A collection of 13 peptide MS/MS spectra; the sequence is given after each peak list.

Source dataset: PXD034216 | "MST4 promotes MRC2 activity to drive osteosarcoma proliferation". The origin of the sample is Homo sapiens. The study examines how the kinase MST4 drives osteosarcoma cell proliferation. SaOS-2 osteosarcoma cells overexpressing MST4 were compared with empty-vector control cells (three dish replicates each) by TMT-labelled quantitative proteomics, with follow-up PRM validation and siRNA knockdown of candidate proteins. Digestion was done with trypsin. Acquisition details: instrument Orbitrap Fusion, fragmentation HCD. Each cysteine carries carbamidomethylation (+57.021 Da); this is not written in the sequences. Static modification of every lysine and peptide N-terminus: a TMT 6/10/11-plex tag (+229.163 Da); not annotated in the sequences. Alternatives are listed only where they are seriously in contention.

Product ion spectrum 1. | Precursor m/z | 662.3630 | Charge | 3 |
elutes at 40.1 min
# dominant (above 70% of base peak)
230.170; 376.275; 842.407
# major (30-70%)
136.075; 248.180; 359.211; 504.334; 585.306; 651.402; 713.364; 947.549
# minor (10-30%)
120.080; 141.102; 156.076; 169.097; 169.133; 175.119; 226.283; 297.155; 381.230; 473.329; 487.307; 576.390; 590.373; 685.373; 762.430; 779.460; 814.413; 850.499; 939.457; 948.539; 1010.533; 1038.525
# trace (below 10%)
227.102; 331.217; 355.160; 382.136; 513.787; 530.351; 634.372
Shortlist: {"EPEQEPVPAQFQK": "almost certain"}
Ions assigned:
y1+	376.275
y2+	504.334
y3+	651.402
y4+	779.460
y5+	850.499
y6+	947.549
b1+	359.211
b3+	585.306
b4+	713.364
b5+	842.407
b6+	939.457
b7+	1038.525
y2-NH3+	487.307
y3-NH3+	634.372
y4-NH3+	762.430
a1+	331.217
a4+	685.373
a5+	814.413
a7+	1010.533
PA-CO internal	141.102
PA internal	169.097
PE internal	227.102
PAQ internal	297.155
PEQ internal	355.160
F immonium	120.080
whole tag	230.170

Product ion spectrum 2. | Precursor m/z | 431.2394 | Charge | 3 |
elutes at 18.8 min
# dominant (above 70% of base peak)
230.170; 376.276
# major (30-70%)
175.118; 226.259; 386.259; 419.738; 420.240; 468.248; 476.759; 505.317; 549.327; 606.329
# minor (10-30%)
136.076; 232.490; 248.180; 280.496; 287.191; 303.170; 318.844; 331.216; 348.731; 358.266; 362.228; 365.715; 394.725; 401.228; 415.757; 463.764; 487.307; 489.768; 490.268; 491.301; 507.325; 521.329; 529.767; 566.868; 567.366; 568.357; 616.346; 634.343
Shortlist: {"GVYHDDK": "almost certain"}
Ions assigned:
y1+	376.276
y2+	491.301
y3+	606.329
b1+	287.191
b2+	386.259
b3+	549.327
a2+	358.266
a3+	521.329
Y immonium	136.076
whole tag	230.170

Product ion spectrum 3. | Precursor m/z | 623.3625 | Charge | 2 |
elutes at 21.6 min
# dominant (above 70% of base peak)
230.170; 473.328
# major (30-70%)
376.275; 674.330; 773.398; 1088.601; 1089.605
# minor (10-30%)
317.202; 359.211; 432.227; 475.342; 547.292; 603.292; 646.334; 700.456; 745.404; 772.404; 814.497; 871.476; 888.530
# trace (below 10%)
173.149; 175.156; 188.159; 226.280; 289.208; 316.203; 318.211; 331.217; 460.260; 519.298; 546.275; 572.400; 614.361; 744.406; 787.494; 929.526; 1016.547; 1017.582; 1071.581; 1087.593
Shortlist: {"SDGGGAVPK": "almost certain"}
Ions assigned:
y1+	376.275
y2+	473.328
y3+	572.400
y5+	700.456
y7+	814.497
y8+	929.526
b1+	317.202
b2+	432.227
b4+	546.275
b5+	603.292
b6+	674.330
b7+	773.398
a1+	289.208
a6+	646.334
a7+	745.404
p-H2O++	614.361
whole tag	230.170

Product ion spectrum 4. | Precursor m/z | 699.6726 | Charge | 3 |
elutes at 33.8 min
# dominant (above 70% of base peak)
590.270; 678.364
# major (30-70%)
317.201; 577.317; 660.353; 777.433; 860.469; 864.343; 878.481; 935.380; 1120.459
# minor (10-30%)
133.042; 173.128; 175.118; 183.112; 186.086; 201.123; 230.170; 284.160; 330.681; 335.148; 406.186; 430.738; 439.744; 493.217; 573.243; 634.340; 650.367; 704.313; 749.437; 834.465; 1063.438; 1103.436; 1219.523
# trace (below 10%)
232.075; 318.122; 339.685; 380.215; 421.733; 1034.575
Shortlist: {"SPYTVTVGQACNPSACR": "almost certain"}
Ions assigned:
y1+	175.118
y2+	335.148
y3+	406.186
y4+	493.217
y5+	590.270
y6+	704.313
y7+	864.343
y8+	935.380
y9+	1063.438
y10+	1120.459
y11+	1219.523
b1+	317.201
b3+	577.317
b4+	678.364
b5+	777.433
b6+	878.481
b8+	1034.575
y2-NH3+	318.122
y5-NH3+	573.243
y10-NH3+	1103.436
b4-H2O+	660.353
b6-H2O+	860.469
a4+	650.367
a5+	749.437
TV-CO internal	173.128
TV-H2O internal	183.112
GQ internal	186.086
TV internal	201.123
AC internal	232.075
C(cam) immonium	133.042
whole tag	230.170

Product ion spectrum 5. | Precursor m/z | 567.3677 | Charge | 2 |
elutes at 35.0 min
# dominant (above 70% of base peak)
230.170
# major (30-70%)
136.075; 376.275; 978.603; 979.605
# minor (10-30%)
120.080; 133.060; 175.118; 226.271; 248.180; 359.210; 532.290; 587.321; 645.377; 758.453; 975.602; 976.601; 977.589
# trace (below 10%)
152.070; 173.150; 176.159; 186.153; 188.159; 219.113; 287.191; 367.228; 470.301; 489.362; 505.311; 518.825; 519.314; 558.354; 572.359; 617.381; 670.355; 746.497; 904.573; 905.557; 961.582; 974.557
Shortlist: {"GTGSLLK": "almost certain"}
Ions assigned:
y1+	376.275
y2+	489.362
y5+	746.497
b1+	287.191
b4+	532.290
b5+	645.377
b6+	758.453
a5+	617.381
whole tag	230.170

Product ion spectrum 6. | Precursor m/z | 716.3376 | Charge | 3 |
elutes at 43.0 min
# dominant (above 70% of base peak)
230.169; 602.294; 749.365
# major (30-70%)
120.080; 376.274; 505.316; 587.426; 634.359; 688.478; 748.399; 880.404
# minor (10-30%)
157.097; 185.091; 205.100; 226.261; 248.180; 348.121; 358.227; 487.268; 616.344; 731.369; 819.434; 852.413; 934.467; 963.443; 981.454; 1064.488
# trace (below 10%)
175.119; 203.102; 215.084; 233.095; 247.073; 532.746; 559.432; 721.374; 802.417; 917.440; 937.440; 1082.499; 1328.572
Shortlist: {"QEDFMTTMDANEEK": "almost certain"}
Ions assigned:
y1+	376.274
y2+	505.316
y3+	634.359
y4+	748.399
y5+	819.434
y6+	934.467
b1+	358.227
b2+	487.268
b3+	602.294
b4+	749.365
b5+	880.404
b6+	981.454
b7+	1082.499
b9+	1328.572
y3-H2O+	616.344
y5-NH3+	802.417
y6-NH3+	917.440
b6-H2O+	963.443
b7-H2O+	1064.488
a5+	852.413
TT-H2O internal	185.091
TT internal	203.102
MT-CO internal	205.100
MT-H2O internal	215.084
MT internal	233.095
MD internal	247.073
TMD internal	348.121
F immonium	120.080
whole tag	230.169

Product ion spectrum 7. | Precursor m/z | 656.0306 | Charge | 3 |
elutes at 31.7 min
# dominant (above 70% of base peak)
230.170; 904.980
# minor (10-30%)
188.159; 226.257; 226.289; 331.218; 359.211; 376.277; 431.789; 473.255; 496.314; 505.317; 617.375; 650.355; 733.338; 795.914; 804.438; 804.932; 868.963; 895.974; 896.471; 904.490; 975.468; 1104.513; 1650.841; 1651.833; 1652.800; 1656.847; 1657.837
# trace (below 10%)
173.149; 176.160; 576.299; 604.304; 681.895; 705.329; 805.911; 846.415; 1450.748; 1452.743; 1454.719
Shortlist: {"ENMELEEKEK": "almost certain"}
Ions assigned:
y1+	376.277
y2+	505.317
y3++	431.789
y4++	496.314
y6++	617.375
y7++	681.895
y9++	804.438
b1+	359.211
b2+	473.255
b3+	604.304
b4+	733.338
b5+	846.415
b6+	975.468
b7+	1104.513
b9++	795.914
a1+	331.218
a3+	576.299
p-NH3+++	650.355
whole tag	230.170

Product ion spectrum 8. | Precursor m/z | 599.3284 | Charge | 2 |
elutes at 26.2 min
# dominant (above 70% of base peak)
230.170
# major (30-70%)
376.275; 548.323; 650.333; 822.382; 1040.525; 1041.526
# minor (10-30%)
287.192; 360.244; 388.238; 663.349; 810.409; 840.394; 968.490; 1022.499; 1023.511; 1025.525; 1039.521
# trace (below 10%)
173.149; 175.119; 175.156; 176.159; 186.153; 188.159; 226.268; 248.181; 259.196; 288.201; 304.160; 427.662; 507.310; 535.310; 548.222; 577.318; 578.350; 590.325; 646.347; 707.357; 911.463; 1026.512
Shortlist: {"GTFDGDK": "almost certain"}
Ions assigned:
y1+	376.275
y3+	548.323
y4+	663.349
y5+	810.409
y6+	911.463
b1+	287.192
b2+	388.238
b3+	535.310
b4+	650.333
b5+	707.357
b6+	822.382
a1+	259.196
a2+	360.244
a3+	507.310
p-H2O++	590.325
whole tag	230.170

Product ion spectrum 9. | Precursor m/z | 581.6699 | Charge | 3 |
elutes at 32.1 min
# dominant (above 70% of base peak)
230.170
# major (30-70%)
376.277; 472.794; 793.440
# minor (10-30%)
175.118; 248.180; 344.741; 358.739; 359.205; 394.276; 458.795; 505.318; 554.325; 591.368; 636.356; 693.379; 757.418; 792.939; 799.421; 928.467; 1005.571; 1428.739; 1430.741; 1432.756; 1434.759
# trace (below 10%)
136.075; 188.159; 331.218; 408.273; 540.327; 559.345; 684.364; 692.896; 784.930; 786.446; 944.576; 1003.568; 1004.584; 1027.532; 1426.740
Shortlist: {"EKVEYMEK": "almost certain"}
Ions assigned:
y1+	376.277
y2+	505.318
y3+	636.356
y4+	799.421
y5+	928.467
y6+	1027.532
y7++	692.896
b2++	358.739
b3++	408.273
b4+	944.576
b4++	472.794
b5++	554.325
b7++	684.364
a1+	331.218
Y immonium	136.075
whole tag	230.170

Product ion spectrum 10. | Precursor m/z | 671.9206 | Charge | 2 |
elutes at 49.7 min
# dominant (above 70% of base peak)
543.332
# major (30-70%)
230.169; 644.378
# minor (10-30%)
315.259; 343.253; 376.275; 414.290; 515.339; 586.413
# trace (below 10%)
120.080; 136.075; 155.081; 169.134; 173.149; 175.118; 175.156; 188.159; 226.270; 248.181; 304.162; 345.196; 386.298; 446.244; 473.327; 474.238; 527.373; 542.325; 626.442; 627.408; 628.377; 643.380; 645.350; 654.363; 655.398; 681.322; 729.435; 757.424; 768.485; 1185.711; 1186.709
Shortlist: {"DELGIPLK": "highly likely"}
Ions assigned:
y1+	376.275
y3+	586.413
b1+	345.196
b2+	474.238
b5+	757.424
a2+	446.244
a5+	729.435
whole tag	230.169

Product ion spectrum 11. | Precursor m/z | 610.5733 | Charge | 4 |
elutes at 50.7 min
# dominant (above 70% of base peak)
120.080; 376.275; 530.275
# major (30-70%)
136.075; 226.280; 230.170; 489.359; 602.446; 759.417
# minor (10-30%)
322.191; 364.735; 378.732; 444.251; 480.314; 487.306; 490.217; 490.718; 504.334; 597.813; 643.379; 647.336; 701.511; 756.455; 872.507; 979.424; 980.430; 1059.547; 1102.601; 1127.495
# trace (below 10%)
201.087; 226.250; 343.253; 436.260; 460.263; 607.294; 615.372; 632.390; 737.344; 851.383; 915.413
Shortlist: {"LHYIMGDYAEALSNQQK": "almost certain"}
Ions assigned:
y1+	376.275
y2+	504.334
y3+	632.390
b1+	343.253
b2+	480.314
b3+	643.379
b3++	322.191
b4+	756.455
b4++	378.732
b5++	444.251
b7+	1059.547
b7++	530.275
b9++	647.336
y2-NH3+	487.306
a3+	615.372
AE internal	201.087
Y immonium	136.075
whole tag	230.170

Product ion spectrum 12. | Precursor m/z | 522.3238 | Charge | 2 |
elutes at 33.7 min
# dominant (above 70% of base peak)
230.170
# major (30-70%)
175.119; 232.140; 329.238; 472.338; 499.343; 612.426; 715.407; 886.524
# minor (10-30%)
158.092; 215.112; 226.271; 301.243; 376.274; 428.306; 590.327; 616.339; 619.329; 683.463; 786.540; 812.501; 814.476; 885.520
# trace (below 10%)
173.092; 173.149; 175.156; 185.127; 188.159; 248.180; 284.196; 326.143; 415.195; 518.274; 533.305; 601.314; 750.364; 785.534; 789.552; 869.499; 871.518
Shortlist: {"VVALAEGR": "almost certain"}
Ions assigned:
y1+	175.119
y2+	232.140
y6+	616.339
y7+	715.407
b1+	329.238
b2+	428.306
b3+	499.343
b4+	612.426
b5+	683.463
b6+	812.501
y1-NH3+	158.092
y2-NH3+	215.112
y4-NH3+	415.195
a1+	301.243
AL internal	185.127
VAL internal	284.196
whole tag	230.170

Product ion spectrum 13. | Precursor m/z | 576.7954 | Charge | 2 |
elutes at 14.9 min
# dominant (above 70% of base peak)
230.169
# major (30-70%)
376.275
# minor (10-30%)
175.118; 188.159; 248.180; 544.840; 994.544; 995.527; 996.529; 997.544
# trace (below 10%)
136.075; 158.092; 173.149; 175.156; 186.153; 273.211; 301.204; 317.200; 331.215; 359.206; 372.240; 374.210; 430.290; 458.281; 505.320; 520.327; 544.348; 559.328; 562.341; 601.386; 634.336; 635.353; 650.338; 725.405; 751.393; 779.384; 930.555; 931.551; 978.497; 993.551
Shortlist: {"TMSTEQAR": "highly likely"}
Ions assigned:
y1+	175.118
y3+	374.210
b1+	331.215
b4+	650.338
b5+	779.384
y1-NH3+	158.092
whole tag	230.169